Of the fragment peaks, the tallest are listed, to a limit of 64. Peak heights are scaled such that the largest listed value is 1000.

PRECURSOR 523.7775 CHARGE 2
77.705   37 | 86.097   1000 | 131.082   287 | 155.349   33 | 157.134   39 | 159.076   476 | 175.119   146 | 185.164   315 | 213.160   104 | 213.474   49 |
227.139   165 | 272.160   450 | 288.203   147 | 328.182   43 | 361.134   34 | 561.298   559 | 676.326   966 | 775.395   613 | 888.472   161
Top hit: SALVDGSELR (99%)
Elemental formula: C43H75N13O17 | Explained intensity: 93% | Backbone bonds with an ion: 6 of 9 | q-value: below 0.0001 | Neutral mass: 1045.540 Da | Residues whose order the peaks leave open: S1-A2, G6-E8
Identified fragments: 175.119 = y1 +R, 288.203 = y2 +L, 561.298 = y5 +GSE, 676.326 = y6 +D, 775.395 = y7 +V, 888.472 = y8 +L, 159.076 = b2 +SA, 272.160 = b3 +L, 131.082 = a2, 185.164 = LV-CO internal, 213.160 = LV internal, 86.097 = imm L/I

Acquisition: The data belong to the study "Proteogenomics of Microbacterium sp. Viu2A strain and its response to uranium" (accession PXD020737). Sample: Microbacterium sp. Experimental condition: strain: Viu2A. Proteins were proteolysed with trypsin. Source instrument: Q Exactive HF.